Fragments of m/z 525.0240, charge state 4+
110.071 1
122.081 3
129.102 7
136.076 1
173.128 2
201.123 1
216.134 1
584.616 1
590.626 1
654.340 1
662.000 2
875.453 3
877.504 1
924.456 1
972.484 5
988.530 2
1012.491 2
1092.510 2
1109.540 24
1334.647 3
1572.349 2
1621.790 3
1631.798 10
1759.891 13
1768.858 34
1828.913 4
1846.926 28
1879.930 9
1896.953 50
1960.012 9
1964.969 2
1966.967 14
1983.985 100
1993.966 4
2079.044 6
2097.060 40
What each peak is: 1012.491 y9, 1109.540 y10, 1334.647 y12, 1621.790 y14, 1768.858 y15, 1896.953 y16, 1983.985 y17, 662.000 y17+++, 201.123 b2, 988.530 b8, 1092.510 y10-NH3, 1879.930 y16-NH3, 1966.967 y17-NH3, 173.128 a2, 2097.060 p, 216.134 internal SK, 110.071 Imm-H
Candidates:
* LSKFRMPQPSSGRESPRH [90%]
Elemental formula: C89H145N31O26S
Calculated mass: 2096.0698 Da
Error: -1.4 ppm
Explained intensity: 73%
Bond coverage: 7 of 17
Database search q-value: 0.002
Neutral mass: 2096.067 Da
Order not shown by the fragments: R5-M6, P7-Q8, S10-H18

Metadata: Conditions of this sample: organism: Homo sapiens infected with Mycobacterium bovis BCG; strain: THP-1; material: macrophage-like cells (PMA-differentiated); treatment: infection with BCG-GFP; extract: HLA class I-bound peptides (W6/32 immunoprecipitation); fraction: pooled odd HPLC fractions. The peptides under study were measured in the absence of a protease digestion step. The instrument was Orbitrap Fusion Lumos.